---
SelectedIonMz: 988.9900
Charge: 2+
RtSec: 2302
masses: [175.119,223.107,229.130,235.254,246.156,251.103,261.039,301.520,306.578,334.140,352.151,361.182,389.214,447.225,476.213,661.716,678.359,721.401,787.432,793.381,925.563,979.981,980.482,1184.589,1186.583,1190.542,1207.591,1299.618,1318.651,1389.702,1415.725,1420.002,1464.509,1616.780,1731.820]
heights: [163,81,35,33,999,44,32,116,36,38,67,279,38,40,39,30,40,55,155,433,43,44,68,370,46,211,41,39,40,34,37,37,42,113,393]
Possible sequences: {"SYTLGRDPQGDVVIDDAR": "firm, 99%"}
PTMs: none; Molecular formula: C83H133N25O31; Calculated mass: 1975.9599 Da; Share of listed intensity explained: 85%; Backbone bonds with an ion: 9 of 17; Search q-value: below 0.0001; Observed mass: 1975.965 Da; Order taken from the database: S1-Y2, L4-R6, P8-D11, V12-I14
Ions assigned: 175.119 y1 | 223.107 a2 | 229.130 y2-NH3 | 246.156 y2 | 251.103 b2 | 334.140 b3-H2O | 352.151 b3 | 361.182 y3 | 447.225 b4-H2O | 476.213 y4 | 678.359 b6 | 787.432 y7 | 793.381 b7 | 979.981 precursor-H2O^2+ | 980.482 precursor-NH3^2+ | 1184.589 y11 | 1190.542 b11 | 1299.618 y12 | 1616.780 b15 | 1731.820 b16

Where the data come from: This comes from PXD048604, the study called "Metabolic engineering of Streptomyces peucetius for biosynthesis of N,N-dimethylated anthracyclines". Species: Streptomyces peucetius subsp. caesius. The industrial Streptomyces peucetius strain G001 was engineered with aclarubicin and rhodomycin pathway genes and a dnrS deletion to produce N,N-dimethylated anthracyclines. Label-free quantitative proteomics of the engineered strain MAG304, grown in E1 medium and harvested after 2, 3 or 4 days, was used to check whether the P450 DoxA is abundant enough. The digest was prepared with trypsin. Setup: Q Exactive HF, HCD.